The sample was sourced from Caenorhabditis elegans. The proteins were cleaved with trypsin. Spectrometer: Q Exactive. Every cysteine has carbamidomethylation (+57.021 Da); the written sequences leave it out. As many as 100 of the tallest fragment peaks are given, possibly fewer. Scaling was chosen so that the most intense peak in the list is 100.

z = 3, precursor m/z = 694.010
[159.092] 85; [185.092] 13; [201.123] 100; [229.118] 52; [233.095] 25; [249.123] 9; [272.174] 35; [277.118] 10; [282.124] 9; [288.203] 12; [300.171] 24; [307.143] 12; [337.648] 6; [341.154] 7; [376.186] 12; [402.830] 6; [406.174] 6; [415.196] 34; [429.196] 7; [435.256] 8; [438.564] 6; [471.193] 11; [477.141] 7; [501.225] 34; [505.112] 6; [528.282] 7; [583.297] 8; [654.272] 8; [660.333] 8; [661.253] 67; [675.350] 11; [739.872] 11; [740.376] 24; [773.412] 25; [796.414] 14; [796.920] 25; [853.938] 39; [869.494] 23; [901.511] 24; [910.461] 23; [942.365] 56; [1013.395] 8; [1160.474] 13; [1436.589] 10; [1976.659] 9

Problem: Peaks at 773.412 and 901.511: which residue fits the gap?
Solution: The residue matching the gap of 128.099 is lysine (K), residue mass 128.095.

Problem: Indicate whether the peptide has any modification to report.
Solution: The answer is no.

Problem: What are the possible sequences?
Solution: EMIDLEATFEKLENELR (very strong, 99%)

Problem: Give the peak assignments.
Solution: {"y14^2": 853.94, "a2": 233.10, "y13^2 13C": 796.92, "y6": 773.41, "y7": 901.51, "y15^2": 910.46, "y13^2": 796.41, "y2": 288.20, "y11^2": 675.35, "y12^2": 739.87, "b4-H2O": 471.19, "y5": 660.33, "int DLEA": 429.20}

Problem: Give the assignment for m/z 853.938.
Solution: You are looking at y14^2 at m/z 853.938, which corresponds to the last 14 residues (DLEATFEKLENELR), charge 2+.

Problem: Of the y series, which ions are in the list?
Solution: y2, y5, y6, y7, y11, y12, y13, y14 and y15.